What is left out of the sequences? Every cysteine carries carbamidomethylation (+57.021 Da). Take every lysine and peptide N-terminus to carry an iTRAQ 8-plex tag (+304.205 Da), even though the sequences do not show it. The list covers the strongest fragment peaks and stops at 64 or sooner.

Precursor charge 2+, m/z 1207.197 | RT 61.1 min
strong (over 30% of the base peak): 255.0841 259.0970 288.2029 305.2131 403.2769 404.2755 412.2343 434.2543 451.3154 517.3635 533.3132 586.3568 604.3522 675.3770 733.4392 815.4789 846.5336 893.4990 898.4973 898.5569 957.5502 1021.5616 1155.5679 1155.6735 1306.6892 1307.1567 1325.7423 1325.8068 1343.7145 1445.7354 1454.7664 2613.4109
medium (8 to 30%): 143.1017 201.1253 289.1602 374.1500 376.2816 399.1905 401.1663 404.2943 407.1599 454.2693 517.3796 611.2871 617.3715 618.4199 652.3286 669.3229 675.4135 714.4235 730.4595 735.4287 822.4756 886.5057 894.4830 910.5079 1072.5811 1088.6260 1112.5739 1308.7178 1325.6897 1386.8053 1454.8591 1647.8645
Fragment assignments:
- b4, 733.4392
- y8, 898.5569
- y13, 1454.7664
- b2, 517.3635
- b1, 404.2755
- y16²⁺, 898.4973
- b5, 846.5336
- tag ion, 305.2131
- y10, 1155.6735
- y12, 1325.7423
- y2, 288.2029
- y5, 617.3715
- b7, 1088.6260
- y6, 730.4595
- b3, 618.4199
- b10, 1386.8053
- y12-NH3, 1308.7178
- a1, 376.2816
Rank 1: VLTDLIEGLQEPALSLELR
How sure: confident
Molecular formula: C101[13C]7H185N26[15N]O34 | Theoretical neutral mass: 2412.3782 Da | Share of listed intensity explained: 29% | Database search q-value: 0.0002 | Taxon: Arachis hypogaea | Precursor neutral mass: 2412.379 Da | Order not fixed by the main ion series: G8-L9, P12-A13, S15-E17, L18-R19

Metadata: Sample origin: Arachis hypogaea. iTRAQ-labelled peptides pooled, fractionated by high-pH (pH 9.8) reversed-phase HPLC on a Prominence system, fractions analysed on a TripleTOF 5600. Sample conditions: run type: fraction series; material: shell; extract: high-pH reversed-phase peptide fraction; itraq channels: mixed treatment conditions. The digestion used trypsin. For these measurements the instrument was TripleTOF 5600.